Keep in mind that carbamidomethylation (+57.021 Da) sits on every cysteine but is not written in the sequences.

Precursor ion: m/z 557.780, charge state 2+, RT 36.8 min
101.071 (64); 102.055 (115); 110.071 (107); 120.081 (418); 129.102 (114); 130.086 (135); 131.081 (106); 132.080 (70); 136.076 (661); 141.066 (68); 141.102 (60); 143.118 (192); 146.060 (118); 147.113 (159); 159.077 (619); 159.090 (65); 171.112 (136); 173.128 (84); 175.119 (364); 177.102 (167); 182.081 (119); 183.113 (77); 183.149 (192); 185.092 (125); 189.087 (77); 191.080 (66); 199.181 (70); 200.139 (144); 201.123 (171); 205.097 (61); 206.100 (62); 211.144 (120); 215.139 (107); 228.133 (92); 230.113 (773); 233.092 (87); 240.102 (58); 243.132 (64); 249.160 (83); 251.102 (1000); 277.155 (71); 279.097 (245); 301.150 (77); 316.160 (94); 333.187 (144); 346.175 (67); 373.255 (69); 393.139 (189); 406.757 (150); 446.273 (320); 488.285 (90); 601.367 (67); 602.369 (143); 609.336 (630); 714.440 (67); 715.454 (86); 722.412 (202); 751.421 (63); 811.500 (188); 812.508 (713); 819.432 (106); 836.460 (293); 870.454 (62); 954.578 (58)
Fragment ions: 175.12 -> y1, 333.19 -> y3, 446.27 -> y4, 609.34 -> y5, 722.41 -> y6, 836.46 -> y7, 279.10 -> b2, 393.14 -> b3, 316.16 -> y3-NH3, 819.43 -> y7-NH3, 251.10 -> a2, 136.08 -> immonium Y
Best candidate: DYNLYLSAR
Confidence: very strong, 99%
Calculated mass: 1113.5455 Da; Matched intensity: 37%; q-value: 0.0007; Order not fixed by the main ion series: D1-Y2, S7-A8

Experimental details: Proteolysis: trypsin. Acquisition: HCD on Q Exactive HF.